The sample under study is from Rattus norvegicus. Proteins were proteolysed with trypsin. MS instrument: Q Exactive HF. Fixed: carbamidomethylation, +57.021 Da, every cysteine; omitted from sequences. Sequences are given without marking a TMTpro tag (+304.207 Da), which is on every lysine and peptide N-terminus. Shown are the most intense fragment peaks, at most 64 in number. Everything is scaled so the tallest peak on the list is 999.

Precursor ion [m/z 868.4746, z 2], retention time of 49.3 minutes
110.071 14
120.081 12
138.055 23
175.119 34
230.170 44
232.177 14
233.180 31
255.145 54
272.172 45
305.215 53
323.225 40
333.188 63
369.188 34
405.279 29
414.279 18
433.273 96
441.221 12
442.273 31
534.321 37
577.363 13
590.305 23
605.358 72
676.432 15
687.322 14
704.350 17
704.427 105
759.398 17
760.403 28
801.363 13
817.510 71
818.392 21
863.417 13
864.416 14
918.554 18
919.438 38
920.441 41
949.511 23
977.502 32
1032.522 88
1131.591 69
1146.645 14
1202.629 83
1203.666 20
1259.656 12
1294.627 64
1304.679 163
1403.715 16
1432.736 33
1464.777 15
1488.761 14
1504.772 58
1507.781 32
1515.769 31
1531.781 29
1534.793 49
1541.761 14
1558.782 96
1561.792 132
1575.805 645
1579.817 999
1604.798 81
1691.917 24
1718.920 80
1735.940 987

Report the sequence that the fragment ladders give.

The precursor m/z of 868.4746 at charge 2+ translates to a neutral mass of 1734.935 Da.

y ions in order from the C-terminus, measured from water plus a proton (19.018):
y1 175.119: +156.101 = R
y2 272.172: +97.053 = P
y? 590.305: +318.133 = a gap that this step does not resolve
y? 704.350: +114.045 = N
y? 818.392: +114.042 = N
y? 919.438: +101.046 = T
y? 1032.522: +113.084 = L/I
y? 1131.591: +99.069 = V
y? 1202.629: +71.038 = A
Last y ion to MH+: 533.31 = a gap (could be Q + T, after taking off the terminal +304.21, in either order)

Reading the b ions from the N-terminus, with a proton (1.007) as the start:
b1 433.273: +432.266 = Q with the terminal +304.21
b2 534.321: +101.048 = T
b3 605.358: +71.037 = A
b4 704.427: +99.069 = V
b5 817.510: +113.083 = L/I
b6 918.554: +101.044 = T
b8 1146.645: +228.091 = a gap (could be M + P, or N + N, in either order)
b9 1203.666: +57.021 = G
b11 1464.777: +261.111 = a gap (could be F + N, in either order)
Step from the last b ion to MH+ less water: 253.15 = a gap (could be P + R, in either order)

That gives QTAVLTNNG(261.111 Da)PR; these steps do not settle the rest. L stands for leucine or isoleucine, which have the same mass.

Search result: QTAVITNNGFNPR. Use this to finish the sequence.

Gap 261.111 -> FN (261.111)
The peptide's calculated mass is 1734.934 Da.

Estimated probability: 0.99
Identified fragments: 175.119 y1 +R; 272.172 y2 +P; 590.305 y5 +GFN; 704.350 y6 +N; 818.392 y7 +N; 919.438 y8 +T; 1032.522 y9 +I; 1131.591 y10 +V; 1202.629 y11 +A; 433.273 b1 +Q; 534.321 b2 +T; 605.358 b3 +A; 704.427 b4 +V; 817.510 b5 +I; 918.554 b6 +T; 1146.645 b8 +NN; 1203.666 b9 +G; 1464.777 b11 +FN; 255.145 y2-17; 369.188 y3-17; 687.322 y6-17; 801.363 y7-17; 405.279 a1; 577.363 a3; 676.432 a4; 1735.940 precursor; 120.081 immonium F; 305.215 cleaved tag; 920.441 y8 13C